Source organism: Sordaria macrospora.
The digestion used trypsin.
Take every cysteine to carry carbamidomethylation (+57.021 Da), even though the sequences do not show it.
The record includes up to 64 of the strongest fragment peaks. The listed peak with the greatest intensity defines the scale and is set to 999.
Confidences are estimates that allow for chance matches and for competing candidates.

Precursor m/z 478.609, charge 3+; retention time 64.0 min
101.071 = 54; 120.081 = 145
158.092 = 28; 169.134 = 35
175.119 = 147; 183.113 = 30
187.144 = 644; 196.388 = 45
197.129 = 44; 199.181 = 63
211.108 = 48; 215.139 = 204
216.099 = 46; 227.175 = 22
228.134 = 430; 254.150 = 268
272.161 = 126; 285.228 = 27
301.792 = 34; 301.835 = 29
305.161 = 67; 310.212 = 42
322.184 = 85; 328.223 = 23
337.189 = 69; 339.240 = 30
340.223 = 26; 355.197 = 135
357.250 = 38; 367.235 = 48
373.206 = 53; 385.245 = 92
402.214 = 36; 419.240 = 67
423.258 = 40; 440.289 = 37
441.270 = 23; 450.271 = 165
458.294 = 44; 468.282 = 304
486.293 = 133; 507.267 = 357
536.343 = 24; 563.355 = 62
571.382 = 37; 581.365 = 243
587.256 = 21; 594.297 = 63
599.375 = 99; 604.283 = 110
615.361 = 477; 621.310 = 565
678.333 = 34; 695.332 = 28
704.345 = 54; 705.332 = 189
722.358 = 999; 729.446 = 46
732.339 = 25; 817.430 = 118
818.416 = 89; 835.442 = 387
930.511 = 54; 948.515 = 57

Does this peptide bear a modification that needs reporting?
No.

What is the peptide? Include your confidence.
1. TLGTLIITNGQFR (prob. 99%)

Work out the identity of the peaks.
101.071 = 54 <Imm-Q>; 120.081 = 145 <Imm-F>
158.092 = 28 <y1-NH3>; 169.134 = 35 <?>
175.119 = 147 <y1>; 183.113 = 30 <?>
187.144 = 644 <a2>; 196.388 = 45 <?>
197.129 = 44 <b2-H2O>; 199.181 = 63 <LI-CO internal>
211.108 = 48 <?>; 215.139 = 204 <b2>
216.099 = 46 <TN internal>; 227.175 = 22 <LI internal>
228.134 = 430 <?>; 254.150 = 268 <b3-H2O>
272.161 = 126 <b3>; 285.228 = 27 <?>
301.792 = 34 <?>; 301.835 = 29 <?>
305.161 = 67 <y2-NH3>; 310.212 = 42 <TLI-H2O internal>
322.184 = 85 <y2>; 328.223 = 23 <TLI internal>
337.189 = 69 <?>; 339.240 = 30 <?>
340.223 = 26 <?>; 355.197 = 135 <b4-H2O>
357.250 = 38 <?>; 367.235 = 48 <?>
373.206 = 53 <b4>; 385.245 = 92 <LGTL internal>
402.214 = 36 <?>; 419.240 = 67 <?>
423.258 = 40 <?>; 440.289 = 37 <?>
441.270 = 23 <?>; 450.271 = 165 <?>
458.294 = 44 <a5>; 468.282 = 304 <b5-H2O>
486.293 = 133 <b5>; 507.267 = 357 <y4>
536.343 = 24 <?>; 563.355 = 62 <?>
571.382 = 37 <a6>; 581.365 = 243 <b6-H2O>
587.256 = 21 <?>; 594.297 = 63 <?>
599.375 = 99 <b6>; 604.283 = 110 <y5-NH3>
615.361 = 477 <?>; 621.310 = 565 <y5>
678.333 = 34 <?>; 695.332 = 28 <?>
704.345 = 54 <y6-H2O>; 705.332 = 189 <y6-NH3>
722.358 = 999 <y6>; 729.446 = 46 <?>
732.339 = 25 <?>; 817.430 = 118 <y7-H2O>
818.416 = 89 <y7-NH3>; 835.442 = 387 <y7>
930.511 = 54 <y8-H2O>; 948.515 = 57 <?>

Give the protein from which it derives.
DNA ligase (SMACR_00082, A0A8S8ZKB7), residues 138 to 150.

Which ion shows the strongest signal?
Ion: y6. m/z: 722.358. Corresponds to the last 6 residues (TNGQFR), charge 1+.